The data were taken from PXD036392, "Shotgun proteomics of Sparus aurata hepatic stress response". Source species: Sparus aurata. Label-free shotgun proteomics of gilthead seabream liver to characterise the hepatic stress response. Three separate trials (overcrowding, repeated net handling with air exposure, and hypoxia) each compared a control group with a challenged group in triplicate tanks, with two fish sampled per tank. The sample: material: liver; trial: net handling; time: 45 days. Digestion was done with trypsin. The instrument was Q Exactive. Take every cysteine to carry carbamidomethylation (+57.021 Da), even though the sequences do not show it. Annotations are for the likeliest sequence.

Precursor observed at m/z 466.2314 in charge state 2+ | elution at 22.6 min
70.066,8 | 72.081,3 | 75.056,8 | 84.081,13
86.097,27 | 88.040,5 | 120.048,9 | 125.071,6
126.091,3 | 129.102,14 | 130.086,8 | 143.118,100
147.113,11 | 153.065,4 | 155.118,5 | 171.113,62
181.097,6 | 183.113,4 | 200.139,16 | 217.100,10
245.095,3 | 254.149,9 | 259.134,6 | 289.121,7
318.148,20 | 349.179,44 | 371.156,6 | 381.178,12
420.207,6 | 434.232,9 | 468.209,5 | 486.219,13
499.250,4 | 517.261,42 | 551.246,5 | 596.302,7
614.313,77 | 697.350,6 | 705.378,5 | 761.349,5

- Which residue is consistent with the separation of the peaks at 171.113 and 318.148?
  A gap of 147.035 fits methionine (M) with oxidation, residue mass 147.035.

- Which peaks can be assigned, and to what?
  - a2, 143.118
- y6, 614.313
- b2, 171.113
- y7-CH4SO++, 349.179
- y5, 517.261
- imm. L/I, 86.097
- b3, 318.148
- y1-H2O, 129.102
- imm. K-NH3, 84.081
- y7++, 381.178
- y1, 147.113
- internal-M[Oxidation]P-CO, 217.100
- parent-CH4SO++, 434.232
- b3-CH4SO, 254.149
- imm. P, 70.066
- y1-NH3, 130.086
- y6-H2O, 596.302
- y7-CH4SO, 697.350
- y4, 420.207
- y5++, 259.134
- internal-PGSE, 371.156
- y7, 761.349
- internal-PPGSE, 468.209
- y5-H2O, 499.250
- internal-M[Oxidation]P, 245.095

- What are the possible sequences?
  1. GIM[Oxidation]PPGSEK | 99%

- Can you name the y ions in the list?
  y1, y4, y5, y6 and y7.